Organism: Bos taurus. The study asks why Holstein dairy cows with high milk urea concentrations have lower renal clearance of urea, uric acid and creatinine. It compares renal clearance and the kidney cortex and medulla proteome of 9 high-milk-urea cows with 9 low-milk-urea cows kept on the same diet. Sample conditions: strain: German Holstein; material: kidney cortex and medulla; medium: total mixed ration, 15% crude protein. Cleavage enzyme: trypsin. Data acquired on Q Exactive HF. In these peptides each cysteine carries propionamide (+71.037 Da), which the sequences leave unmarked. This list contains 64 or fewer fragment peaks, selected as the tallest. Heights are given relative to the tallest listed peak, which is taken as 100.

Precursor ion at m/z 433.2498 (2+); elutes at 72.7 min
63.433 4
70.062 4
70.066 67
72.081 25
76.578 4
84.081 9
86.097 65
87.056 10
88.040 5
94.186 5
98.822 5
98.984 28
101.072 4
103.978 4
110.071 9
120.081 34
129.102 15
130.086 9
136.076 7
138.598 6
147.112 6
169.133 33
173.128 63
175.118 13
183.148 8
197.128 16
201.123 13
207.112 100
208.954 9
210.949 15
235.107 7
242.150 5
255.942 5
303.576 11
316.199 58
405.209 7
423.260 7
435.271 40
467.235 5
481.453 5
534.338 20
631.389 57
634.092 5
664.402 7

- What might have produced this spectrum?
  SFPVFLR
Certainty: 90%
Also possible: none in contention

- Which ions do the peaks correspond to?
  70.066 = imm(P), 72.081 = imm(V), 86.097 = imm(L/I), 120.081 = imm(F), 169.133 = PV-CO internal, 175.118 = y1, 197.128 = PV internal, 207.112 = a2, 235.107 = b2, 316.199 = y5++, 435.271 = y3, 534.338 = y4, 631.389 = y5

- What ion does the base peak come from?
  Peak at m/z 207.112, assigned a2: the first 2 residues (SF), charge 1+, minus CO.

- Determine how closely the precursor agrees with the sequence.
  By calculation the m/z is 433.2502, which means an error of -0.8 ppm.